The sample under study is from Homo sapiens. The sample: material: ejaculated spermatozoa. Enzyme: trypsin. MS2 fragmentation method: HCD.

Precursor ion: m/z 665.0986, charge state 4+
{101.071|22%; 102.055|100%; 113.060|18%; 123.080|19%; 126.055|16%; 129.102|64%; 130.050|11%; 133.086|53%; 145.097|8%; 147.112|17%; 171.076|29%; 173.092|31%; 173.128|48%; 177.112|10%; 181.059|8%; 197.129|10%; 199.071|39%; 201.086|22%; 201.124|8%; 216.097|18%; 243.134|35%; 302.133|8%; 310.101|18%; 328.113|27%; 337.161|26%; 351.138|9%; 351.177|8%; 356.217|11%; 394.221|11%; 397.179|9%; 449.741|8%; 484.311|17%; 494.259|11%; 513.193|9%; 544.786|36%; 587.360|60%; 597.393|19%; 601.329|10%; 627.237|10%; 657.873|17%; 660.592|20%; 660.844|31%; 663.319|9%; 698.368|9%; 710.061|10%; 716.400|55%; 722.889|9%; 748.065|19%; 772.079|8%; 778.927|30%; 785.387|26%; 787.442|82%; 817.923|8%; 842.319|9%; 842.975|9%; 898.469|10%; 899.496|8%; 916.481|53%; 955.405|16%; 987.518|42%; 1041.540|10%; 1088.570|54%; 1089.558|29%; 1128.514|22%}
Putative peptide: QSEADNNTLKLELITAEAEGNRLK (confidence 99%)
Bonds covered: 13 of 23
Order taken from the database: Q1-S2, E3-A4, D5-L9, L11-E12, G20-L23
Matched peaks: [(102.055, "E immonium"), (787.442, "y(7)+"), (129.102, "y(1)-H2O+"), (587.360, "y(5)+"), (716.400, "y(6)+"), (1088.570, "y(10)+"), (916.481, "y(8)+"), (987.518, "y(9)+"), (199.071, "b(2)-NH3+"), (544.786, "y(10)++"), (243.134, "int(LE)"), (660.844, "p-NH3++++"), (173.092, "int(TA)"), (778.927, "y(14)++"), (328.113, "b(3)-NH3+"), (101.071, "a(1)+"), (201.086, "int(EA)"), (660.592, "p-H2O++++"), (748.065, "y(20)+++"), (216.097, "b(2)+"), (147.112, "y(1)+"), (657.873, "y(12)++"), (484.311, "int(LKLE)"), (955.405, "b(9)-H2O+"), (394.221, "y(7)++"), (494.259, "y(9)++"), (356.217, "int(LEL)"), (627.237, "b(6)-H2O+"), (601.329, "y(11)++"), (898.469, "y(8)-H2O+"), (513.193, "b(5)-H2O+"), (663.319, "b(12)-H2O++"), (842.975, "y(15)++"), (842.319, "b(8)-H2O+"), (449.741, "y(8)-H2O++"), (145.097, "int(TA-CO)"), (302.133, "int(TAE)")]